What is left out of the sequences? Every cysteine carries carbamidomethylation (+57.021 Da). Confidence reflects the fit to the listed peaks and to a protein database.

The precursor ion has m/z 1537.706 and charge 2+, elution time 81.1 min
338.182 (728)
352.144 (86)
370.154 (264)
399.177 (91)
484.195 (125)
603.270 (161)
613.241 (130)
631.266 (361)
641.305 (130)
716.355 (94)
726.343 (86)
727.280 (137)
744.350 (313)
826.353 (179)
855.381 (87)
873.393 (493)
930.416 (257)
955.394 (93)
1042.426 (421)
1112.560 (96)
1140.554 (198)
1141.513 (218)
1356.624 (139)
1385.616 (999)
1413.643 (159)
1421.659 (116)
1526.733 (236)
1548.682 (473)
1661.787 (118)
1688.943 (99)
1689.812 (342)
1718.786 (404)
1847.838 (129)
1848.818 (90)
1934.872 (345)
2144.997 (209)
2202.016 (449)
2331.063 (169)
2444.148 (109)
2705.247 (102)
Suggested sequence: TMHGGFLEGPISEGIYPFVSEVNCDYR (99%)
Calculated monoisotopic mass: 3073.3950 Da
Bonds covered: 19 of 26
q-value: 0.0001
Source protein: Vitellogenin domain-containing protein (DPMN_192633, A0A9D4BFA6)
Position in protein: 231-257
Protein's organism: Dreissena polymorpha
Fragment annotation:
338.182 (728) "y2"
352.144 (86) "b3-H2O"
370.154 (264) "b3"
399.177 (91) "int HGGF"
484.195 (125) "b5"
603.270 (161) "a6"
613.241 (130) "y4"
631.266 (361) "b6"
641.305 (130) "unknown"
716.355 (94) "a7"
726.343 (86) "b7-H2O"
727.280 (137) "y5"
744.350 (313) "b7"
826.353 (179) "y6"
855.381 (87) "b8-H2O"
873.393 (493) "b8"
930.416 (257) "b9"
955.394 (93) "y7"
1042.426 (421) "y8"
1112.560 (96) "a11"
1140.554 (198) "b11"
1141.513 (218) "unknown"
1356.624 (139) "b13"
1385.616 (999) "y11"
1413.643 (159) "b14"
1421.659 (116) "y25++"
1526.733 (236) "b15"
1548.682 (473) "y12"
1661.787 (118) "unknown"
1688.943 (99) "unknown"
1689.812 (342) "unknown"
1718.786 (404) "y14"
1847.838 (129) "y15"
1848.818 (90) "unknown"
1934.872 (345) "y16"
2144.997 (209) "y18"
2202.016 (449) "y19"
2331.063 (169) "y20"
2444.148 (109) "y21"
2705.247 (102) "y24"

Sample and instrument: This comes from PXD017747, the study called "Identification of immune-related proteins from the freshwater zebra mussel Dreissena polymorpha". The sample was taken from Dreissena polymorpha. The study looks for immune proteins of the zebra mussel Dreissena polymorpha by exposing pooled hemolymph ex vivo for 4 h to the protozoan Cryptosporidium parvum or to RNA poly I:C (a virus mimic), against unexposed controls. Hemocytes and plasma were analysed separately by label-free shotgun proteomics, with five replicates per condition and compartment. The enzyme used for digestion was trypsin. The measurements were made on Q Exactive HF.